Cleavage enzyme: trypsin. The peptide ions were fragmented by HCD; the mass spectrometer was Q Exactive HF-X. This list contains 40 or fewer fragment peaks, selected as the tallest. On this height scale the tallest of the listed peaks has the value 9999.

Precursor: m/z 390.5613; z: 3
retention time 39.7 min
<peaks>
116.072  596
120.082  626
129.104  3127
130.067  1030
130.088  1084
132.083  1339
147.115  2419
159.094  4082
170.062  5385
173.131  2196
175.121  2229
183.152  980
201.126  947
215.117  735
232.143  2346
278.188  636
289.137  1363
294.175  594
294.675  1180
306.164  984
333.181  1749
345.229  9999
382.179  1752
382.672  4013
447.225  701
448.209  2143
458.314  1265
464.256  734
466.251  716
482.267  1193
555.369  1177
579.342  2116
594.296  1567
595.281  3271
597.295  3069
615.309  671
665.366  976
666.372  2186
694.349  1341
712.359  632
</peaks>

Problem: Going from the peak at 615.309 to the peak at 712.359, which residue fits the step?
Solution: The spacing of 97.050 matches proline (P), whose residue mass is 97.053.

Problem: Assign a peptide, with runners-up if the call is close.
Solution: EEKLDPIIGR (prob. 99%)

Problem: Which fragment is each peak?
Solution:
175.121 → y1
215.117 → y2-17
232.143 → y2
278.188 → y5(2+)
345.229 → y3
458.314 → y4
482.267 → b4-18
555.369 → y5
597.295 → b5-18
615.309 → b5
694.349 → b6-18
712.359 → b6